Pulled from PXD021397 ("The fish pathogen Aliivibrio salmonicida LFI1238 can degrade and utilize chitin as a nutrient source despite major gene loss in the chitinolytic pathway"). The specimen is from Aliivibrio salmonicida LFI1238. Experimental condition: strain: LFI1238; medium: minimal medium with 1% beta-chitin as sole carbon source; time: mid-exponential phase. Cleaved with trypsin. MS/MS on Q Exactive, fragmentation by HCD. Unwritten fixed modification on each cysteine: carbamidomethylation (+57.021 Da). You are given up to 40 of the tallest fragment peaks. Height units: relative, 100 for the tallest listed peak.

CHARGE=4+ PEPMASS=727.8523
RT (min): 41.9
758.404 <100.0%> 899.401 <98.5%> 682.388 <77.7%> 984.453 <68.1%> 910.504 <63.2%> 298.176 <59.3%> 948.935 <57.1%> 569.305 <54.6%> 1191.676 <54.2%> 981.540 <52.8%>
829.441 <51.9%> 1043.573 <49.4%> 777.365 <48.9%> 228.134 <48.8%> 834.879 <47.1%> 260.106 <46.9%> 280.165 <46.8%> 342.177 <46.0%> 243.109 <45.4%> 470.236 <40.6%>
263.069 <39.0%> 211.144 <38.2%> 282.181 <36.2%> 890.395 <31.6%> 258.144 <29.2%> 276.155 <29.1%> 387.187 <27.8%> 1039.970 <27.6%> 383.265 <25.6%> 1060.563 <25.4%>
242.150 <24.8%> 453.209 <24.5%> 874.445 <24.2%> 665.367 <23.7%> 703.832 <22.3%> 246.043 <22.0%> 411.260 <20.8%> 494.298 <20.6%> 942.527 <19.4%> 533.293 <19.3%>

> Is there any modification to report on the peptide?
No, none.

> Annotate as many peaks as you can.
{"228.134": "b2", "243.109": "int QN", "258.144": "y2-H2O", "260.106": "int MQ", "276.155": "y2", "342.177": "b3", "387.187": "y3-H2O", "453.209": "b4-NH3", "470.236": "b4", "533.293": "y4", "569.305": "b5", "665.367": "b6-NH3", "682.388": "b6", "703.832": "y11++", "777.365": "y12++", "834.879": "y13++", "890.395": "y14-H2O++", "899.401": "y14++", "948.935": "y15++", "984.453": "y16++", "1039.970": "y17-NH3++", "1060.563": "y8"}

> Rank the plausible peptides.
VQNQVLMQAVEDFCADERLEKEEK - secure

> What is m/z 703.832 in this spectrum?
The ion y11++ gives the peak at m/z 703.832; it corresponds to the last 11 residues (CADERLEKEEK), charge 2+.

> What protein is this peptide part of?
Nucleoid-associated protein VSAL_I1059 (VSAL_I1059, B6EIV0), residues 197 to 220.

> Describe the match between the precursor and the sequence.
The error is +2.0 ppm, given a calculated m/z of 727.8508.

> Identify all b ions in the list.
b2, b3, b4, b5 and b6.